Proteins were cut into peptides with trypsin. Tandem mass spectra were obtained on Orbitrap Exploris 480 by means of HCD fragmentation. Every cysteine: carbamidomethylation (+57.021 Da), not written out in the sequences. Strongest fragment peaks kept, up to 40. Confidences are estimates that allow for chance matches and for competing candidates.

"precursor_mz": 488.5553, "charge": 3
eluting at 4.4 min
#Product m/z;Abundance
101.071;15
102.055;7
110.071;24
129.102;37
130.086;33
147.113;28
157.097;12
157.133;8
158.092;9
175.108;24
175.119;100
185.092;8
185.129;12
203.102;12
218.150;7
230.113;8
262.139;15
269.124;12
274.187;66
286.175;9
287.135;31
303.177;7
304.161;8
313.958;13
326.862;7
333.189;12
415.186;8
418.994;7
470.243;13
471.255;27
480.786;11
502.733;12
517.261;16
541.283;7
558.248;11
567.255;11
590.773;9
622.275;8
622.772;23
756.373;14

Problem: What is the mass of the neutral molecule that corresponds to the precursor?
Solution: In daltons, 1462.644, from (m/z − 1.00728) × 3.

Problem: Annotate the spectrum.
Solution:
mz,ion
175.12,y1
287.14,int TNA
175.11,a2
110.07,imm(H)
622.77,y11-NH3++
262.14,y5-H2O++
101.07,imm(Q)
756.37,y7
470.24,y4
502.73,y9++
269.12,int TNA-H2O
333.19,y3
203.10,b2
558.25,y10-H2O++
567.26,y10++
158.09,y1-NH3
622.28,y11-H2O++
185.09,b2-H2O
230.11,int TQ
102.06,imm(E)
541.28,y5

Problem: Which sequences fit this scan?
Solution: TTQETM[Oxidation]TNAHSAR (prob. 0.99)

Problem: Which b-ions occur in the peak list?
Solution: b2.

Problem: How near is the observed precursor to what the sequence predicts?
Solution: The expected m/z is 488.5563, making the error -2.0 ppm.